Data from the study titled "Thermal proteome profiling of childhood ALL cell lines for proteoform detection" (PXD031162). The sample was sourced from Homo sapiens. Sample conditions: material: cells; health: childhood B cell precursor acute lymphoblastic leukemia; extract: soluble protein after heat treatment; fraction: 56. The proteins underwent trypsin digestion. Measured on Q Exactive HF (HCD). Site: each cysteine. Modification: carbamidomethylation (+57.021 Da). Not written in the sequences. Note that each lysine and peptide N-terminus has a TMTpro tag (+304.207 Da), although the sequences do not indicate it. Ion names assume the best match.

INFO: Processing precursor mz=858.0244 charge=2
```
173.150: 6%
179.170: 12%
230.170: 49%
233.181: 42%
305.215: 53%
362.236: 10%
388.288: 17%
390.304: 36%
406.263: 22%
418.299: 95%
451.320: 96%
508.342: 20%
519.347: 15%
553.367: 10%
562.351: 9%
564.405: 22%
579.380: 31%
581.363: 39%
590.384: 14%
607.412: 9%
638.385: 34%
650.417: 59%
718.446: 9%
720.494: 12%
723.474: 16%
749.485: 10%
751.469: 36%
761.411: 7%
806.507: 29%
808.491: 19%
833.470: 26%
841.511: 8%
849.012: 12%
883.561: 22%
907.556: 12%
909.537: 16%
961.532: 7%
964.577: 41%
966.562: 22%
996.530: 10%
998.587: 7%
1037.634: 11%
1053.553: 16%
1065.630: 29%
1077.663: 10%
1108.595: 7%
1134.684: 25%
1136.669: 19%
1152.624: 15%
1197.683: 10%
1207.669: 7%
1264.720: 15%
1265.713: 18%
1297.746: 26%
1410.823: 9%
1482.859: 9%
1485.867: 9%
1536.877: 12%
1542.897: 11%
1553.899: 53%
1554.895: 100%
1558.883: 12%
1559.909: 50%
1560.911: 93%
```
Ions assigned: 305.215 whole tag | 390.304 a1 | 418.299 b1 | 451.320 y1 | 553.367 a2 | 562.351 y2-NH3 | 579.380 y2 | 581.363 b2 | 638.385 b3 | 650.417 y3 | 723.474 a4 | 749.485 y4 | 751.469 b4 | 806.507 y5 | 808.491 b5 | 849.012 precursor-H2O++ | 907.556 y6 | 909.537 b6 | 964.577 y7 | 966.562 b7 | 1037.634 a8 | 1065.630 b8 | 1077.663 y8 | 1134.684 y9 | 1136.669 b9 | 1264.720 b10 | 1265.713 b10 iso1 | 1297.746 y10
Putative peptide: LYGLGTGVAQK (99%)
PTMs: only the fixed ones; Elemental formula: C66[13C]14H133N15[15N]4O21; Calculated mass: 1714.0275 Da; Intensity explained: 52%; Protein: CCR4-NOT transcription complex subunit 8 (CNOT8, Q9UFF9); Position in protein: 259-269; Species: Homo sapiens